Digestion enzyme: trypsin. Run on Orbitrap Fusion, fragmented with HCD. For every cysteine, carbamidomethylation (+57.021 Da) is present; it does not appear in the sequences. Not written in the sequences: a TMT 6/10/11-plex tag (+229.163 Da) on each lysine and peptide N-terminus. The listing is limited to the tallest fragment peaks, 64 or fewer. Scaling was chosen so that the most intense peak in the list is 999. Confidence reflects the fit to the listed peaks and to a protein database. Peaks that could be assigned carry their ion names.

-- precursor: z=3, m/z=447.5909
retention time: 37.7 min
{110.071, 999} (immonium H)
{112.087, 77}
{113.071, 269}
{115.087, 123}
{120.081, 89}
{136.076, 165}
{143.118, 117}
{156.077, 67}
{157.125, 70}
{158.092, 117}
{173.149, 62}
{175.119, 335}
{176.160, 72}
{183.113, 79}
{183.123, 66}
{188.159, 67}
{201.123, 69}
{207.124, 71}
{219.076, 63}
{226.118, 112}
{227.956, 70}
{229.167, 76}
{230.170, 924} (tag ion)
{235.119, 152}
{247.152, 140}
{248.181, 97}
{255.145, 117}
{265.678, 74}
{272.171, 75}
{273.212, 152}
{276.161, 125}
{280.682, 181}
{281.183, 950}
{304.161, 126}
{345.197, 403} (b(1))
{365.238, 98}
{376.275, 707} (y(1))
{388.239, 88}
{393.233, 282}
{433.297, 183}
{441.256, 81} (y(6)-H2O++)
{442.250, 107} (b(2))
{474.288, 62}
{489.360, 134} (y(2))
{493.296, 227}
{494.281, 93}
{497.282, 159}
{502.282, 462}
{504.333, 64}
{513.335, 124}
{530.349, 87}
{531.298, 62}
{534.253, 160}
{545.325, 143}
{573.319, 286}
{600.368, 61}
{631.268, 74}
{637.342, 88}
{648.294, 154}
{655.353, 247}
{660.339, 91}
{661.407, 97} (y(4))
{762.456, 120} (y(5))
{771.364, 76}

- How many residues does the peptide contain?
  A total of 8 residues.

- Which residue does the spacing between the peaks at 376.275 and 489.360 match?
  Peak-to-peak difference 113.085; matches leucine or isoleucine (L/I), residue mass 113.084.

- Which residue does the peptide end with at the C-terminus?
  Lysine [K].

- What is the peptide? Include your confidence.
  DPHTGDIK
Reliability: firm